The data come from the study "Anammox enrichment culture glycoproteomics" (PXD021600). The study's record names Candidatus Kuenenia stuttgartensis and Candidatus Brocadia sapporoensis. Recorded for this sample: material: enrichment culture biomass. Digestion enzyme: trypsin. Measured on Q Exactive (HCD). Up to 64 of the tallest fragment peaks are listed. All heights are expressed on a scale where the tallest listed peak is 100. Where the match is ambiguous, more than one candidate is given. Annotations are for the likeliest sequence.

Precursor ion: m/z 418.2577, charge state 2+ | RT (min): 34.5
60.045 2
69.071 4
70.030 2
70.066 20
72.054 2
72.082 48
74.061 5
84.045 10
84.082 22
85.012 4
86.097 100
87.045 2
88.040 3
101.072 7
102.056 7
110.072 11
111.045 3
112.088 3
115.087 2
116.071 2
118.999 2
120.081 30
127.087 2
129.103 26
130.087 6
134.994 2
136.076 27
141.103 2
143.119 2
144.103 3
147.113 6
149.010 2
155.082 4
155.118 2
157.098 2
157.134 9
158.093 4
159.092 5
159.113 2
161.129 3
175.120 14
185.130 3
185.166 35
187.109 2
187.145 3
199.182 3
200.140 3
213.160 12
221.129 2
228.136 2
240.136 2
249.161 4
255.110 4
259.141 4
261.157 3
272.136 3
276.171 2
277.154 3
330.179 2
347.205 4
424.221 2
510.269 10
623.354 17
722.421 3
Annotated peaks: 72.082: imm(V) | 74.061: imm(T) | 86.097: imm(L/I) | 112.088: imm(R-NH3) | 136.076: imm(Y) | 158.093: y1-NH3 | 175.120: y1 | 185.166: a2 | 213.160: b2 | 249.161: int(LY-CO) | 259.141: y2-NH3 | 276.171: y2 | 277.154: int(LY) | 330.179: y3-NH3 | 347.205: y3 | 510.269: y4 | 623.354: y5 | 722.421: y6
Proposed peptides:
* IVLYATR | 0.50
* LVIYATR | 0.50
Neutral mass: 834.501 Da